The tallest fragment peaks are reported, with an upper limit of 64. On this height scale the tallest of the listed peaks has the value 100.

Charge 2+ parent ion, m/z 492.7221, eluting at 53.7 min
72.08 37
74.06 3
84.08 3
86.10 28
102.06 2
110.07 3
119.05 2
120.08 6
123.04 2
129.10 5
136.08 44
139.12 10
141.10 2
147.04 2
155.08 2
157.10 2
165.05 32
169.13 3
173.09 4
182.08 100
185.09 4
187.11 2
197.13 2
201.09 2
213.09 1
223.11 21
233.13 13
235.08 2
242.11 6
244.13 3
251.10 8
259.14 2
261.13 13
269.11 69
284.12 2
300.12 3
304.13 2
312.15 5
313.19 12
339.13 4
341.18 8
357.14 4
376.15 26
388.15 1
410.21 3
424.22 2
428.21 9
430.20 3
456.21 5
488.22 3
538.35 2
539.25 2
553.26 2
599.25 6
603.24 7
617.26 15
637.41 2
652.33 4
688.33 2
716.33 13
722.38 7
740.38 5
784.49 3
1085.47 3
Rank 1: M(+15.99)IDPSGVSY (prob. 99%)
Precursor error: +2.7 ppm | Protein's organism: Homo sapiens | Observed mass: 983.430 Da | Residues whose order the peaks leave open: M1-I2, P4-G6
Fragment ions:
- immonium V, 72.08
- immonium L/I, 86.10
- internal GV-CO, 129.10
- immonium Y, 136.08
- internal GV, 157.10
- y1, 182.08
- internal PS, 185.09
- internal VS, 187.11
- b2-CH4SO, 197.13
- internal DP, 213.09
- a2, 233.13
- internal PSG, 242.11
- internal SGV, 244.13
- y2-H2O, 251.10
- b2, 261.13
- y2, 269.11
- internal DPS, 300.12
- b3-CH4SO, 312.15
- internal PSGV, 341.18
- internal DPSG, 357.14
- b3, 376.15
- internal PSGVS, 428.21
- b6-CH4SO, 553.26
- b6-H2O, 599.25
- b6, 617.26
- b7-CH4SO, 652.33
- a7, 688.33
- b7, 716.33

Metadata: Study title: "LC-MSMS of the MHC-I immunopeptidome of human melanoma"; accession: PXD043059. Species: Homo sapiens. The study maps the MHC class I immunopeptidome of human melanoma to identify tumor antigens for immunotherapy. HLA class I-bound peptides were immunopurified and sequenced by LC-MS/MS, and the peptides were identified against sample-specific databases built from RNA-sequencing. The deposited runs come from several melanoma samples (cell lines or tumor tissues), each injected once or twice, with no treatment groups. Conditions of this sample: extract: MHC class I immunoprecipitated peptides. The analysis was done without digesting the sample with a protease. The peptides were measured on orbitrap.